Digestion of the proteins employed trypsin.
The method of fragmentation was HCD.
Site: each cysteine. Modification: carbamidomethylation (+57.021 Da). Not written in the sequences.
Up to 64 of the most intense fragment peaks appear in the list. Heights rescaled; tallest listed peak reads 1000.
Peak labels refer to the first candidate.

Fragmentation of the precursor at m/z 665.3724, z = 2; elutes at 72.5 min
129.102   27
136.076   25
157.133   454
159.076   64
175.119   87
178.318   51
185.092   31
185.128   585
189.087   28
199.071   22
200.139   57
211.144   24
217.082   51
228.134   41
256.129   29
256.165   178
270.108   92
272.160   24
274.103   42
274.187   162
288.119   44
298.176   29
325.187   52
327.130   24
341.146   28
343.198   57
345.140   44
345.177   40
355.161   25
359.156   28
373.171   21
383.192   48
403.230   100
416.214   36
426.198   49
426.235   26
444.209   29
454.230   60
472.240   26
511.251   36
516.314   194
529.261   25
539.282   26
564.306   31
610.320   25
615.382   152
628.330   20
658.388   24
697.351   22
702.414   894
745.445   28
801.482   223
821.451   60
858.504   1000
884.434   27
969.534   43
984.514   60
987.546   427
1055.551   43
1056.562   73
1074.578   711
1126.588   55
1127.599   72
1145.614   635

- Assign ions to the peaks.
  175.119 [y1 +R]; 274.187 [y2 +V]; 403.230 [y3 +E]; 516.314 [y4 +I]; 615.382 [y5 +V]; 702.414 [y6 +S]; 801.482 [y7 +V]; 858.504 [y8 +G]; 987.546 [y9 +E]; 1074.578 [y10 +S]; 1145.614 [y11 +A]; 185.128 [b2 +AL]; 256.165 [b3 +A]; 343.198 [b4 +S]; 472.240 [b5 +E]; 529.261 [b6 +G]; 628.330 [b7 +V]; 1056.562 [b11]; 969.534 [y9-18]; 1127.599 [y11-18]; 564.306 [y11-18^2+]; 325.187 [b4-18]; 454.230 [b5-18]; 511.251 [b6-18]; 610.320 [b7-18]; 697.351 [b8-18]; 157.133 [a2]; 159.076 [int. AS]; 189.087 [int. SE-28]; 199.071 [int. SE-18]; 217.082 [int. SE]; 270.108 [int. ASE-18]; 272.160 [int. LAS]; 274.103 [int. SEG]; 288.119 [int. ASE]; 345.140 [int. ASEG]; 373.171 [int. SEGV]

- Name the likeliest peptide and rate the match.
  ALASEGVSVIEVR
Posterior probability: 0.99
Likely co-fragmented peptide: TTAAYYQEILR/2 at m/z 664.85, with 345.177 [b4]; 658.388 [y5]; 821.451 [y6]; 984.514 [y7]; 1055.551 [y8]; 1126.588 [y9]